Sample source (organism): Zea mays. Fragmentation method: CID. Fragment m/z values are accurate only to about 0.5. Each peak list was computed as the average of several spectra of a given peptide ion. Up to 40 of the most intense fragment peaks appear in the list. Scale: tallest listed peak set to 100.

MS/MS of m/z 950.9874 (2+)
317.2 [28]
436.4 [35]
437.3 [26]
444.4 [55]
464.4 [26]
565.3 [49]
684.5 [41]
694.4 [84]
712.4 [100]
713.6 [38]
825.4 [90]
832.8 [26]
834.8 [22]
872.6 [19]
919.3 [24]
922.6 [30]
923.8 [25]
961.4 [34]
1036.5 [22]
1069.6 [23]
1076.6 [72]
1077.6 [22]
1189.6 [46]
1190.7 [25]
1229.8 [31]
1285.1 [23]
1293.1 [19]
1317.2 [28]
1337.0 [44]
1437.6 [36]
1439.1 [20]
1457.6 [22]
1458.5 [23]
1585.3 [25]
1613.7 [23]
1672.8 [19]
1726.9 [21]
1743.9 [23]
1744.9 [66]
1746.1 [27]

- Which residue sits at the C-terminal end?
  R, that is, arginine.

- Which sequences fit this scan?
  (tmt)-SFTFIDEC(cam)VEGVLR
ID confidence: firm
Other contenders: nothing close

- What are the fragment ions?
  b_4 712.4 | b_5 825.4 | b_4-H2O 694.4 | y_9 1076.6 | y_4 444.4 | b_3 565.3 | y_10 1189.6 | y_11 1337.0 | a_4 684.5 | b_4 13C 713.6 | y_12 1437.6 | a_2 436.4 | y_8 961.4 | b_8 1229.8 | b_6-H2O 922.6 | b_1 317.2 | b_2 464.4 | y_10 13C 1190.7 | b_7 1069.6 | b_10 13C 1458.5 | b_12 1613.7 | b_10 1457.6 | y_9 13C 1077.6 | b_13 1726.9

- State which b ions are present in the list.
  b1, b2, b3, b4, b5, b7, b8, b10, b12 and b13.

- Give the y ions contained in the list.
  y4, y8, y9, y10, y11 and y12.

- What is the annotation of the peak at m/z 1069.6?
  m/z 1069.6, ion b_7, the first 7 residues (SFTFIDE), charge 1+.